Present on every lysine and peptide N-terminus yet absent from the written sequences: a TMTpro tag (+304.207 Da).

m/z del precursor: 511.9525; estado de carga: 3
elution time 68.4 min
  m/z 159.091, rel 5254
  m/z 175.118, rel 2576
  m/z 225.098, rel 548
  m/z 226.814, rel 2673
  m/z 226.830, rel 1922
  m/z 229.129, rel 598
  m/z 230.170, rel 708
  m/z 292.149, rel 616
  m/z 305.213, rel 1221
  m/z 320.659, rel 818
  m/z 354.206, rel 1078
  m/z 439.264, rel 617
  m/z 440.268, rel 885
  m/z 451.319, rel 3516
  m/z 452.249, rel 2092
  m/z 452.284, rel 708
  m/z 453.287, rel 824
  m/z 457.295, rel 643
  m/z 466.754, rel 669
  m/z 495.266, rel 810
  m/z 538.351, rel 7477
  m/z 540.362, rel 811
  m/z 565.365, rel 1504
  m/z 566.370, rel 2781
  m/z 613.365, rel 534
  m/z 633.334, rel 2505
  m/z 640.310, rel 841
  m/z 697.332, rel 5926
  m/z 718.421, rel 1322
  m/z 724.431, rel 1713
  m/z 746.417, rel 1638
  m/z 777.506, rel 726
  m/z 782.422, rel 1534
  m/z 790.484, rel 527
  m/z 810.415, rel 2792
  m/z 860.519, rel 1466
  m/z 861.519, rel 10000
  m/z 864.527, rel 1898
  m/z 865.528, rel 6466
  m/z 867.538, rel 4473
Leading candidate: M(+15.99)MGGLWSK - probable, 95%
PTMs: oxidation on M1
Elemental formula: C56[13C]14H114N12[15N]4O17S2
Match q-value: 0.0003
Order not shown by the fragments: M2-G3
Peaks accounted for:
159.091	imm(W)
305.213	cleaved tag
354.206	y3-NH3++
451.319	y1
452.249	b1
538.351	y2
633.334	b4-CH4SO
640.310	b3
697.332	b4
724.431	y3
746.417	b5-CH4SO
782.422	a5
810.415	b5

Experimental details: Proteolysis was carried out with trypsin. The data come from Orbitrap Fusion Lumos.